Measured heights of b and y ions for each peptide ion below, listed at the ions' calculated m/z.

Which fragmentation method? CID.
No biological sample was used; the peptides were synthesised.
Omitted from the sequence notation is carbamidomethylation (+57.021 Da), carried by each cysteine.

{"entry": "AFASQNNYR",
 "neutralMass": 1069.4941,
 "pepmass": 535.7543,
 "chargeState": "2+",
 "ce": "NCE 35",
 "moz": [175.119, 219.113, 290.150, 338.182, 347.667, 377.182, 391.183, 426.702, 452.225, 500.236, 505.241, 566.268, 619.283, 694.327, 733.326, 781.359, 852.396, 896.390],
 "I": [5, 49, 26, 19, 8, 16, 12, 100, 13, 12, 22, 46, 4, 36, 4, 69, 89, 5],
 "assignment": ["y1", "b2", "b3", "y2", "y5^2", "b4", "y6^2", "y7^2", "y3", "y8^2", "b5", "y4", "b6", "y5", "b7", "y6", "y7", "b8"]}

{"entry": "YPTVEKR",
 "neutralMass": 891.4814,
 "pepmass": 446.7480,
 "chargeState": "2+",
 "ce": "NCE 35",
 "moz": [175.119, 261.123, 303.214, 316.690, 362.171, 365.216, 432.257, 461.239, 531.325, 590.282, 632.373, 718.377, 729.425],
 "I": [11, 12, 41, 25, 4, 100, 20, 2, 13, 22, 44, 5, 10],
 "assignment": ["y1", "b2", "y2", "y5^2", "b3", "y6^2", "y3", "b4", "y4", "b5", "y5", "b6", "y6"]}

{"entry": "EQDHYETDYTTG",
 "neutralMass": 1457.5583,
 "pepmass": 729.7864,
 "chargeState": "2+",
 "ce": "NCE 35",
 "moz": [278.135, 401.654, 441.198, 452.178, 509.691, 510.194, 556.225, 591.223, 601.236, 641.747, 657.273, 665.265, 673.258, 692.270, 802.300, 903.348, 1018.375, 1181.438, 1282.486],
 "I": [16, 3, 10, 3, 42, 13, 10, 19, 10, 94, 19, 29, 29, 100, 23, 23, 35, 94, 77],
 "assignment": ["y3", "b6^2", "y4", "b7^2", "b8^2", "b4", "y5", "b9^2", "y10^2", "b10^2", "y6", "y11^2", "b5", "b11^2", "b6", "b7", "b8", "b9", "b10"]}

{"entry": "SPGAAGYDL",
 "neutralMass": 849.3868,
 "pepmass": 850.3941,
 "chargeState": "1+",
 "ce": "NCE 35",
 "moz": [313.151, 384.188, 410.192, 441.209, 467.214, 538.251, 604.273, 609.288, 666.309, 719.299, 763.362],
 "I": [5, 23, 2, 13, 3, 27, 64, 5, 24, 100, 14],
 "assignment": ["b4", "b5", "y3", "b6", "y4", "y5", "b7", "y6", "y7", "b8", "y8"]}

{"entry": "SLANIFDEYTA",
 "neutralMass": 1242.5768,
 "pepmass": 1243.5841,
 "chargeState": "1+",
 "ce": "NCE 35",
 "moz": [499.287, 598.235, 646.356, 745.304, 761.383, 890.425, 972.431, 1043.468, 1053.489, 1154.536, 1156.552],
 "I": [3, 3, 12, 9, 16, 31, 6, 16, 100, 81, 12],
 "assignment": ["b5", "y5", "b6", "y6", "b7", "b8", "y8", "y9", "b9", "b10", "y10"]}

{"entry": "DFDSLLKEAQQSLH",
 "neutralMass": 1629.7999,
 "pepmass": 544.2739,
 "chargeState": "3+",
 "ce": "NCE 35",
 "moz": [263.103, 356.193, 378.130, 465.162, 470.746, 474.737, 484.251, 510.256, 527.288, 574.285, 578.246, 583.830, 612.310, 627.346, 638.314, 683.347, 684.859, 691.330],
 "I": [7, 2, 4, 2, 5, 1, 4, 3, 26, 2, 4, 6, 4, 14, 2, 1, 100, 3],
 "assignment": ["b2", "y3", "b3", "b4", "y8^2", "b8^2", "y4", "b9^2", "y9^2", "b10^2", "b5", "y10^2", "y5", "y11^2", "b11^2", "y6", "y12^2", "b6"]}